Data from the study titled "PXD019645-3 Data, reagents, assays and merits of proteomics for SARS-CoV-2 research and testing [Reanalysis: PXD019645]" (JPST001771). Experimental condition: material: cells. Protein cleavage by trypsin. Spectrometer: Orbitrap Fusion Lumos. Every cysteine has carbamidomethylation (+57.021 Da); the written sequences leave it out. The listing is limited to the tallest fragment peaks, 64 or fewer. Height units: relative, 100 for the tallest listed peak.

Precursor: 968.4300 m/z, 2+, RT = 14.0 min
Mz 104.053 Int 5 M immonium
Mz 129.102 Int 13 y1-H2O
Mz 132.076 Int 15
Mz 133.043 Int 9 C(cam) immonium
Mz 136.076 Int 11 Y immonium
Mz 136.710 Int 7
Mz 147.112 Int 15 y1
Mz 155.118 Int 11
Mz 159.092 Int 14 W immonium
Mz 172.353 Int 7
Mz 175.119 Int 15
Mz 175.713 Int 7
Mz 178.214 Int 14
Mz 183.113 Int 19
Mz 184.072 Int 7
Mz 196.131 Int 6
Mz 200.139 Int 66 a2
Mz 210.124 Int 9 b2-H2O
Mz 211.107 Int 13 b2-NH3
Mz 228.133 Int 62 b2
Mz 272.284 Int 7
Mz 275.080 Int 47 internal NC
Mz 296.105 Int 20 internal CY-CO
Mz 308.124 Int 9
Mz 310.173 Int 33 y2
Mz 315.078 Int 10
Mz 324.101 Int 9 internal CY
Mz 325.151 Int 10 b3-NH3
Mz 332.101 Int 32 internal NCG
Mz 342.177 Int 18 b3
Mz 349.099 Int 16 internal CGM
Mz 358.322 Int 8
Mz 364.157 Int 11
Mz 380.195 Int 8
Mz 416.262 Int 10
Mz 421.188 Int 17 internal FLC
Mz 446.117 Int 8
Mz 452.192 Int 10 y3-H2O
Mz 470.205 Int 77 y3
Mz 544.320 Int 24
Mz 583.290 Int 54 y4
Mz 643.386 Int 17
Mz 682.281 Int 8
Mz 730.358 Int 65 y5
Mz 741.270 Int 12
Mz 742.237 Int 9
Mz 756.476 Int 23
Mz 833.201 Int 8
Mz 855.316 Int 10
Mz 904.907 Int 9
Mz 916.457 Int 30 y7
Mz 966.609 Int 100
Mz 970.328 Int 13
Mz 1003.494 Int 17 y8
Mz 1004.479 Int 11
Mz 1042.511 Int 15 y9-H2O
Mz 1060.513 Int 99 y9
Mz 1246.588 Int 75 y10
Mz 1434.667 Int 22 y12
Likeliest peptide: NLNCGMWGSSVFLCYK, 99%
Mods: only the fixed ones
Formula: C85H126N22O24S3
Monoisotopic mass: 1934.8477 Da
Share of listed intensity explained: 68%
Bonds covered: 12 of 15
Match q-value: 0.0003
Precursor neutral mass: 1934.845 Da
Order not fixed by the main ion series: N1-L2, G5-M6, S10-V11